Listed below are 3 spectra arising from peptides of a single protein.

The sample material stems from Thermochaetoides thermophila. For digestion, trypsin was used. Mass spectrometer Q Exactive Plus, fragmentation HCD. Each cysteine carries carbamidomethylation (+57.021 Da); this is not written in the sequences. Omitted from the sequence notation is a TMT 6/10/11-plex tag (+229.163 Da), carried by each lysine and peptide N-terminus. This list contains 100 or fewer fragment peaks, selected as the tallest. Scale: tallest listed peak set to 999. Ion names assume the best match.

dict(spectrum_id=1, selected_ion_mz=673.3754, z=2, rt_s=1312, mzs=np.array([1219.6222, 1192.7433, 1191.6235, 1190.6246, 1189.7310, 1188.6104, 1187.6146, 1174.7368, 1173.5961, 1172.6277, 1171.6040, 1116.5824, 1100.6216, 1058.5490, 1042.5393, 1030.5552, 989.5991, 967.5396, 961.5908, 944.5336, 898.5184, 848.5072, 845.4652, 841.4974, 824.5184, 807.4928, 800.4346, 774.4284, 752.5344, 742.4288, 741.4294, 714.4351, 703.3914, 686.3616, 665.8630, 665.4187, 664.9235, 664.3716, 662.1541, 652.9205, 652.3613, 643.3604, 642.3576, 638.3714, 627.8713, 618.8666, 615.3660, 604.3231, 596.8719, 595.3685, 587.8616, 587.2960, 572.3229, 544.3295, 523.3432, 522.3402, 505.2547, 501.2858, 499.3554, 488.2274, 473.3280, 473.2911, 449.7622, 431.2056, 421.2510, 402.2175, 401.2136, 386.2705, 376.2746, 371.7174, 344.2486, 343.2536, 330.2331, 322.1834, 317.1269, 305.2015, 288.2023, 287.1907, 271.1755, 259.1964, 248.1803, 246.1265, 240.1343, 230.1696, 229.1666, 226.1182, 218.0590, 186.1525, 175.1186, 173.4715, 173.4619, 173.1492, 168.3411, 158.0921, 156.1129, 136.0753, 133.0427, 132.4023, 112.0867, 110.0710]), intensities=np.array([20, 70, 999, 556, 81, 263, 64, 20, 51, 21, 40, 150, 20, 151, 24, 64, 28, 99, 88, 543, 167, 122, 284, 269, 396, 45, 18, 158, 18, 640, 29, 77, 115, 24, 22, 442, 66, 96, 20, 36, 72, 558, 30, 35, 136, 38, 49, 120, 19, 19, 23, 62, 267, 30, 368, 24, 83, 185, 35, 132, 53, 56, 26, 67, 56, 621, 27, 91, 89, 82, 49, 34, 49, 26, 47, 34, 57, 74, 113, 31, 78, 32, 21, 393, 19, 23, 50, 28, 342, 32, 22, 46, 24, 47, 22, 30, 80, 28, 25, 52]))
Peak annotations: immonium R-NH3 (112.0867), immonium C(cam) (133.0427), y1-NH3 (158.0921), y1 (175.1186), internal GC (218.0590), intact tag (230.1696), a1 (259.1964), y2-NH3 (271.1755), b1 (287.1907), y2 (288.2023), internal VGC (317.1269), b2 (402.2175), y3-NH3 (431.2056), a3 (473.2911), y4-NH3 (488.2274), b3 (501.2858), y4 (505.2547), a4 (544.3295), b4 (572.3229), y5-NH3 (587.2960), y5 (604.3231), a5 (615.3660), b5 (643.3604), precursor-H2O²⁺ (664.3716), y6-NH3 (686.3616), y6 (703.3914), a6 (714.4351), b6 (742.4288), y7 (774.4284), b7 (841.4974), y8 (845.4652), b8 (898.5184), y9 (944.5336), a9 (1030.5552), y10-NH3 (1042.5393), b9 (1058.5490)
Sequences that fit:
#1 GDVAAVVGCIR (prob. 0.99)

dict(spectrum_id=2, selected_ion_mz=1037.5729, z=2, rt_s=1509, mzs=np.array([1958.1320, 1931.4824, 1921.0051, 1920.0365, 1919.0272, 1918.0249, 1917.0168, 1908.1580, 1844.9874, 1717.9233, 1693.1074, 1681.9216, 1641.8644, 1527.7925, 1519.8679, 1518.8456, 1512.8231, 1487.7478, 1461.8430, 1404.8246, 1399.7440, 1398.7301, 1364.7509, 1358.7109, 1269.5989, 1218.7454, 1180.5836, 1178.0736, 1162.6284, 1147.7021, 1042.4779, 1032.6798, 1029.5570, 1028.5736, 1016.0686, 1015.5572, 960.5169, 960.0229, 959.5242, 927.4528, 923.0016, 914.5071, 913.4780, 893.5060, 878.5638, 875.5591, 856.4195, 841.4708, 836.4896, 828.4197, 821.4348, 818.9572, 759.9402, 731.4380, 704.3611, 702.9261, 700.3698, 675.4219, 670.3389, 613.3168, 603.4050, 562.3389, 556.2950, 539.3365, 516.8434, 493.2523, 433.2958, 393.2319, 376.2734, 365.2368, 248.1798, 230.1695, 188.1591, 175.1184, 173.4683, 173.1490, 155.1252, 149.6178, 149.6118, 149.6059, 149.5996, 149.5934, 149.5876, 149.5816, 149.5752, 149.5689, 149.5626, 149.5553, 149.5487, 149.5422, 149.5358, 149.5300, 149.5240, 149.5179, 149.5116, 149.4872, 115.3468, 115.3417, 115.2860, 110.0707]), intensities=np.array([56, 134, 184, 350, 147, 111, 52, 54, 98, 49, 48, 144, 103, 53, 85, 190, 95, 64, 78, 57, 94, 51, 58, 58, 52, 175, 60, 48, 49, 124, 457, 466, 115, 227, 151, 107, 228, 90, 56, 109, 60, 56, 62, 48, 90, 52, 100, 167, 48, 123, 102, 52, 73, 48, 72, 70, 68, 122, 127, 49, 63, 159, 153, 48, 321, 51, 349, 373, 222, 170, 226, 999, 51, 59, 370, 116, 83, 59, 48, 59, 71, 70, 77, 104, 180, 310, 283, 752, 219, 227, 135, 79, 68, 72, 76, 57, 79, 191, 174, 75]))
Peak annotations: intact tag (230.1695), a1 (365.2368), y1 (376.2734), b1 (393.2319), y2 (433.2958), b2 (556.2950), y3 (562.3389), b3 (613.3168), b4 (670.3389), y4 (675.4219), b8²⁺ (700.3698), y10²⁺ (759.9402), b10²⁺ (821.4348), a5 (828.4197), y11²⁺ (841.4708), b5 (856.4195), b6 (927.4528), precursor-H2O²⁺ (1028.5736), y5 (1032.6798), b7 (1042.4779), y6 (1147.7021), y7 (1218.7454), b8 (1399.7440), y8 (1404.8246), y9 (1461.8430), b9 (1512.8231), y10 (1518.8456), b10 (1641.8644), y11 (1681.9216)
Sequences that fit:
#1 YYGGWADKIEGK (prob. 0.90)

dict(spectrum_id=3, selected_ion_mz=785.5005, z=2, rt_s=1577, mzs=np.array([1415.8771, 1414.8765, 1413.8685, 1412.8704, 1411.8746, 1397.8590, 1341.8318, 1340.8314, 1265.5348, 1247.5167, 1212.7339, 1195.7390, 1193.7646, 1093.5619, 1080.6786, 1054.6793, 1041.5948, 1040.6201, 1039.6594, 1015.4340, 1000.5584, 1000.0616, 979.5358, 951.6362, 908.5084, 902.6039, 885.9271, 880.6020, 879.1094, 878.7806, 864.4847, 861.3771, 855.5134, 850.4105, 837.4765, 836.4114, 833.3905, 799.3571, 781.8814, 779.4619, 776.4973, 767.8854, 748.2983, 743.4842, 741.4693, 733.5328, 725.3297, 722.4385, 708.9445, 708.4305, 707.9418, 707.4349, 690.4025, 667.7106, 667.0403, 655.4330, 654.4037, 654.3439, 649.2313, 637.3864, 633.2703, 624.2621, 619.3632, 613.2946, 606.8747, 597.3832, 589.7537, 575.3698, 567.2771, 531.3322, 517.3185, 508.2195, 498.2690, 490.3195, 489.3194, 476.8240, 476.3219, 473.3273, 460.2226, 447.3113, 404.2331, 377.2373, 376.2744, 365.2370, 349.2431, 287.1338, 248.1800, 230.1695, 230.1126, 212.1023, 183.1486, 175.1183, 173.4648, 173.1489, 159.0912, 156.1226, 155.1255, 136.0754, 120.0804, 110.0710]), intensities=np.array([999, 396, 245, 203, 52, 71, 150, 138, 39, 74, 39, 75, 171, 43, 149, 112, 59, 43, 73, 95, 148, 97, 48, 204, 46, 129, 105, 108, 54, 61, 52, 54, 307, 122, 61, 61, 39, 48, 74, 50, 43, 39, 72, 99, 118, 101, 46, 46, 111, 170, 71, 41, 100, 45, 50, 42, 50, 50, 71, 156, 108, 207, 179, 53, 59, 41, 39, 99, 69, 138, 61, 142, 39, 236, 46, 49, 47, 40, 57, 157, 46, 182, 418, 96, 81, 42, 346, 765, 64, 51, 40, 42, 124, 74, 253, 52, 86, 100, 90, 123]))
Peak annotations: immonium F (120.0804), intact tag (230.1695), a1 (349.2431), y1 (376.2744), b1 (377.2373), y4²⁺ (476.3219), y4²⁺ M+1 (476.8240), b2 (490.3195), y6²⁺ (597.3832), b3 (619.3632), b4 (690.4025), y2 (733.5328), precursor-H2O²⁺ (776.4973), b5 (837.4765), y3 (880.6020), y4 (951.6362), y5 (1080.6786), y6 (1193.7646)
Sequences that fit:
#1 FLEAFKK (prob. 0.99)

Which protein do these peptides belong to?
aldehyde dehydrogenase (NAD(+)) (CTHT_0006570, G0RYG1, Chaetomium thermophilum).

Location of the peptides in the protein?
GDVAAVVGCIR (210-220), YYGGWADKIEGK (221-232), FLEAFKK (408-414).

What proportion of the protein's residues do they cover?
5% of the sequence (30 out of 590 residues).